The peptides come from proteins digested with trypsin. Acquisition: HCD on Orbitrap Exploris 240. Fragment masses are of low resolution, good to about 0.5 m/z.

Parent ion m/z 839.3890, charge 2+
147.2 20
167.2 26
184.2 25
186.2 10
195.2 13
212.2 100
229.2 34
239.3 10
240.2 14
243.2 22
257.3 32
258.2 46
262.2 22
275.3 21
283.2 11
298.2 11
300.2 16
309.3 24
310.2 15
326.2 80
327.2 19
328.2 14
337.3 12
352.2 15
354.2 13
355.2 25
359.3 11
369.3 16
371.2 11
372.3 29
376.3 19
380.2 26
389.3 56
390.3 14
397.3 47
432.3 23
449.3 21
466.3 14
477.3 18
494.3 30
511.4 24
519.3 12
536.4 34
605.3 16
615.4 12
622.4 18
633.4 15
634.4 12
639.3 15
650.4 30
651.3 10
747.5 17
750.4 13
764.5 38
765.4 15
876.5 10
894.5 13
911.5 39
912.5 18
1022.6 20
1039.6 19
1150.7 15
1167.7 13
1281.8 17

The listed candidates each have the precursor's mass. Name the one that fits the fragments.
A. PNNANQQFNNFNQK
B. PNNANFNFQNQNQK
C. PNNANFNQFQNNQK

A, that is, PNNANQQFNNFNQK.

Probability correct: 0.99
Labelled peaks: 147.2 [y1]; 184.2 [a2]; 195.2 [b2-NH3]; 212.2 [b2]; 257.3 [y2-H2O]; 258.2 [y2-NH3]; 275.3 [y2]; 298.2 [a3]; 309.3 [b3-NH3]; 326.2 [b3]; 369.3 [a4]; 371.2 [y3-H2O]; 372.3 [y3-NH3]; 380.2 [b4-NH3]; 389.3 [y3]; 390.3 [y3 M+1]; 397.3 [b4]; 494.3 [b5-NH3]; 511.4 [b5]; 519.3 [y4-NH3]; 536.4 [y4]; 622.4 [b6-NH3]; 633.4 [y5-NH3]; 639.3 [b6]; 650.4 [y5]; 651.3 [y5 M+1]; 747.5 [y6-NH3]; 750.4 [b7-NH3]; 764.5 [y6]; 765.4 [y6 M+1]; 894.5 [y7-NH3]; 911.5 [y7]; 912.5 [y7 M+1]; 1022.6 [y8-NH3]; 1039.6 [y8]; 1150.7 [y9-NH3]; 1167.7 [y9]; 1281.8 [y10]